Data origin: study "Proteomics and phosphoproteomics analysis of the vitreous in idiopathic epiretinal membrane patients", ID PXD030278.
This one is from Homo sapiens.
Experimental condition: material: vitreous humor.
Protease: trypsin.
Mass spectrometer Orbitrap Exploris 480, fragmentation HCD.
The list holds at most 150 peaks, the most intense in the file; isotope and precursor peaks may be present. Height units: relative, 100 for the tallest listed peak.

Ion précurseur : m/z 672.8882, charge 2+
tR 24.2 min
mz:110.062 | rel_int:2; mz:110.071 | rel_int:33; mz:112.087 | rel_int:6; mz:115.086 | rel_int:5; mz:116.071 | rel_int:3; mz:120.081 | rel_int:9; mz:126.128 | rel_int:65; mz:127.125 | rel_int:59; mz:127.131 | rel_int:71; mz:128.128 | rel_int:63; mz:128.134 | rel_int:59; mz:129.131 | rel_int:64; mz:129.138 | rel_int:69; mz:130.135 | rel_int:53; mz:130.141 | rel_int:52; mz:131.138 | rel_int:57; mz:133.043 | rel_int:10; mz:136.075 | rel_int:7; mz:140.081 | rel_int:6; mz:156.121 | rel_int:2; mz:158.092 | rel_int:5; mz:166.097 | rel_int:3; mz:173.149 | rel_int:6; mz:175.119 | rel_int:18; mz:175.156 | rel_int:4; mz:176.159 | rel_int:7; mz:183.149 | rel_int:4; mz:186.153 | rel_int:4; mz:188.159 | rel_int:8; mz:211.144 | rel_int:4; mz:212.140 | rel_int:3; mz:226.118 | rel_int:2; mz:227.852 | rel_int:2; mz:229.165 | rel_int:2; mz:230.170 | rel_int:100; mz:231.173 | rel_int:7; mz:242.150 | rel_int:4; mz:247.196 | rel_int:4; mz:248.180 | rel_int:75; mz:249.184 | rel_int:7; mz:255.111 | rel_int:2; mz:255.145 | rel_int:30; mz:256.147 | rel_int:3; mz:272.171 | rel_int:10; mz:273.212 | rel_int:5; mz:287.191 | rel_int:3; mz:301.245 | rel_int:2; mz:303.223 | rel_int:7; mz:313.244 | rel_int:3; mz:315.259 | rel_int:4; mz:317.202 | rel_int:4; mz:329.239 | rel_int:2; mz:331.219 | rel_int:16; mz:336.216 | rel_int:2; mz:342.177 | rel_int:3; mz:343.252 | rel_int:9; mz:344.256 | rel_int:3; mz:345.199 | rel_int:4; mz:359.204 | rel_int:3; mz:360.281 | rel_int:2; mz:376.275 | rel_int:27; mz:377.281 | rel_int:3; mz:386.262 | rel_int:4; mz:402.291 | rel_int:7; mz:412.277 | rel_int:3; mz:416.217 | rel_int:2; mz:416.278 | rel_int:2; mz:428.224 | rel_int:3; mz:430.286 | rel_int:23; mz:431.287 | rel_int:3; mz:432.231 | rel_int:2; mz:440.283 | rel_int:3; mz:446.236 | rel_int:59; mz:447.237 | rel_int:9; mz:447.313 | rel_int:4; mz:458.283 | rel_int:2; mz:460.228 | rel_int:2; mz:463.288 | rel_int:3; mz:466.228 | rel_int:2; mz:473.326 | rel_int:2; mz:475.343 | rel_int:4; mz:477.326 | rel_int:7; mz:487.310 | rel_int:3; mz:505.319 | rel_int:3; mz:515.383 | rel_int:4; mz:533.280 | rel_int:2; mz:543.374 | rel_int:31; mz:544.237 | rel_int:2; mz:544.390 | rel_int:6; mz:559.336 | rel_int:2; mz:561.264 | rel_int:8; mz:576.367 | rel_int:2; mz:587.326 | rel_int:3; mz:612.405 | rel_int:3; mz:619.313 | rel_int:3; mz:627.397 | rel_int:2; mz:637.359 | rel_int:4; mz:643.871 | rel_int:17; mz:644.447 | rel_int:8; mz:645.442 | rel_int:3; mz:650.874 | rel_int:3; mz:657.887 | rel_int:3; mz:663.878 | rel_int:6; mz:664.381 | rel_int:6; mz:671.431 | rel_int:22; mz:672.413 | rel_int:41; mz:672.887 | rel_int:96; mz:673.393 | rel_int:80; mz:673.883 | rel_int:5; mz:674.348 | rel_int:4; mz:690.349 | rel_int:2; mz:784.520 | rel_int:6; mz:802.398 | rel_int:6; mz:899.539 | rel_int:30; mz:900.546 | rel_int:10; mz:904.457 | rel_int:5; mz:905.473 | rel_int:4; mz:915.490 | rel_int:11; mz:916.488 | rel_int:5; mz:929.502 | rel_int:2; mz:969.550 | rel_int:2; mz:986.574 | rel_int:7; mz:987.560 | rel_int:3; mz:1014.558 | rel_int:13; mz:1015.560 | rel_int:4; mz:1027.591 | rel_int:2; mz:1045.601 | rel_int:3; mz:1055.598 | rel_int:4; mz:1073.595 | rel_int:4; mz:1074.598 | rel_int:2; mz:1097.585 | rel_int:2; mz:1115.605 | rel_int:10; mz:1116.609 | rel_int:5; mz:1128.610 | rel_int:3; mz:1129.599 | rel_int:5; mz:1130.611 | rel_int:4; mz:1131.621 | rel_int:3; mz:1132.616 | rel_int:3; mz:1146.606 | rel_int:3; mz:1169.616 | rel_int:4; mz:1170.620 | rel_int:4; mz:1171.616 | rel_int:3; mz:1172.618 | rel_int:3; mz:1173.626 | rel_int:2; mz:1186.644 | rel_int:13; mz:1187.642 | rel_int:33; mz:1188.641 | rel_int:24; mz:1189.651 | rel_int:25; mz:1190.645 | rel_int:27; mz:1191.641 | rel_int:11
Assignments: immonium R-NH3 at 112.09; tag reporter at 126.13; tag reporter at 127.13; tag reporter at 127.13; tag reporter at 128.13; tag reporter at 128.13; tag reporter at 129.13; tag reporter at 129.14; tag reporter at 130.14; tag reporter at 130.14; tag reporter at 131.14; y1-NH3 at 158.09; y1 at 175.12; intact tag at 230.17; intact tag iso1 at 231.17; y2-NH3 at 255.15; y2-NH3 iso1 at 256.15; y2 at 272.17; a1 at 303.22; b1 at 331.22; y3-NH3 at 342.18; y3 at 359.20; a2 at 402.29; b2-H2O at 412.28; y4-H2O at 428.22; b2 at 430.29; b2 iso1 at 431.29; y4 at 446.24; y4 iso1 at 447.24; b3 at 543.37; y5-NH3 at 544.24; y5 at 561.26; precursor-H2O^2+ at 663.88; precursor-NH3^2+ at 664.38; precursor^2+ at 672.89; precursor^2+ iso1 at 673.39; b5 at 784.52; y7 at 802.40; b6 at 899.54; b6 iso1 at 900.55; y8 at 915.49; y8 iso1 at 916.49; b7-NH3 at 969.55; b7 at 986.57; y9 at 1014.56; y9 iso1 at 1015.56; b8-H2O at 1055.60; b8 at 1073.60; b8 iso1 at 1074.60
Interpretation: [+229.1629]-TVIQLDSSPR
Confidence: near certain
Mass error: +0.5 ppm | Cleavages seen: 8 of 9 | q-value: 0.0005 | Organism: Homo sapiens